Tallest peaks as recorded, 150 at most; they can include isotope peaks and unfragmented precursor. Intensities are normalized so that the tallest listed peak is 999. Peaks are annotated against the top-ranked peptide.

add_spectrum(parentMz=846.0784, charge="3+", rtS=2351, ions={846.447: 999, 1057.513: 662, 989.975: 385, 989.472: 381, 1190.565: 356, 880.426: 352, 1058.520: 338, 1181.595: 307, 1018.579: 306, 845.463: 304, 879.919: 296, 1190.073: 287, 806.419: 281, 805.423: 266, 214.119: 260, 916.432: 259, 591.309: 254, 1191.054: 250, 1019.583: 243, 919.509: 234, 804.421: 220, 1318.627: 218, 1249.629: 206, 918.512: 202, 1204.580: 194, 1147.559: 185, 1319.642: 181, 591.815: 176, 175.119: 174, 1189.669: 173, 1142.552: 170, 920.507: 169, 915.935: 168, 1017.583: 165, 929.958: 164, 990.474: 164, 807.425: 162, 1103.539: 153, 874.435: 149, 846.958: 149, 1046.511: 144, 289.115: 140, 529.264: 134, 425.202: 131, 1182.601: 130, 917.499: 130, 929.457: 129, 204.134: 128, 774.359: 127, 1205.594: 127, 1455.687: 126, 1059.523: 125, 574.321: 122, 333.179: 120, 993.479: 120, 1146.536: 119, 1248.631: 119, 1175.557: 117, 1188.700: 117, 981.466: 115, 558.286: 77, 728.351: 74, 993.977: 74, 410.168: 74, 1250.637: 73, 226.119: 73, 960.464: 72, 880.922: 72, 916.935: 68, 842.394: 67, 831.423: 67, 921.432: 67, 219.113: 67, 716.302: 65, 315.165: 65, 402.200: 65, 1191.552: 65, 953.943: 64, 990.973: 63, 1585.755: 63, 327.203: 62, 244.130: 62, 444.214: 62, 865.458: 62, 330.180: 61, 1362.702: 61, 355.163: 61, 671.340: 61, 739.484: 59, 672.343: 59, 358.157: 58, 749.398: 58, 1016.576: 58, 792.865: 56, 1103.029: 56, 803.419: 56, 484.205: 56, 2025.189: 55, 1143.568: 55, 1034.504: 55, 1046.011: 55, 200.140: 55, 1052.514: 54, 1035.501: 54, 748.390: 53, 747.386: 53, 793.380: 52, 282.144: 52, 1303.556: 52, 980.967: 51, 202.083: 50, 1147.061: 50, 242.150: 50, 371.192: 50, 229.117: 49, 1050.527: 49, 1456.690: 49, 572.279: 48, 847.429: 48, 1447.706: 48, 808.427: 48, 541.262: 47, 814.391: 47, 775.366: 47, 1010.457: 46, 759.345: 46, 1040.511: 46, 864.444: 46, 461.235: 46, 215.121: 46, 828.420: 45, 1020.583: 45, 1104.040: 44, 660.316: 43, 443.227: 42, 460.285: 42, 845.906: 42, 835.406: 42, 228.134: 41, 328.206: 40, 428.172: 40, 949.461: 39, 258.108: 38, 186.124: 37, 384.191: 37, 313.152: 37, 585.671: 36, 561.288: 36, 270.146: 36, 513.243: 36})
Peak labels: 186.124 y2-H2O, 204.134 y2, 226.119 b3-H2O, 244.130 b3, 289.115 int SSN, 313.152 b4-H2O, 315.165 y3-H2O, 333.179 y3, 355.163 int PEQ, 371.192 int QEI, 402.200 int SSNL, 428.172 b5-NH3, 443.227 y4-H2O, 444.214 y4-NH3, 461.235 y4, 484.205 int PEQE, 513.243 int FVEH, 529.264 y9^2, 541.262 b6-NH3, 558.286 b6, 574.321 y5, 728.351 y12^2, 792.865 y13^2, 814.391 y7-NH3, 831.423 y7, 835.406 b8-NH3, 842.394 y14^2, 915.935 y15^2, 916.432 y15^2 M+1, 916.935 y15^2 M+2, 960.464 y8, 980.967 y16-NH3^2, 981.466 b17^2, 989.472 y16^2, 989.975 y16^2 M+1, 990.474 y16^2 M+2, 990.973 y16^2 M+3, 1046.011 y17^2, 1046.511 y17^2 M+1, 1057.513 y9, 1058.520 y9 M+1, 1059.523 y9 M+2, 1103.029 y18^2, 1103.539 y18^2 M+1, 1104.040 y18^2 M+2, 1146.536 y19^2, 1190.073 y20^2, 1190.565 y20^2 M+1, 1204.580 y10, 1205.594 y10 M+1, 1318.627 y11, 1455.687 y12, 1456.690 y12 M+1
Peptide matches:
1) GVSSNLFFVEHNFPEQEIQEGK picked at isotope +1, probability 0.90
Modified residues: none
Theoretical neutral mass: 2534.2078 Da
Intensity explained: 37%
Protein: NFX1-type zinc finger-containing protein 1 (ZNFX1, Q9P2E3)
Protein positions: 1105-1126
Protein's organism: Homo sapiens
Measured neutral mass: 2535.213 Da (M+1 peak)
Stretches of unproven order: G1-V2, Q16-E17, G21-K22

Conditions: Organism: Homo sapiens. Conditions of this sample: run type: fraction series; strain: MHCC97H; material: cells; health: hepatocellular carcinoma; method: Q Exactive, data-dependent LC-MS/MS; fraction: fraction 7. Fragmentation mode: HCD.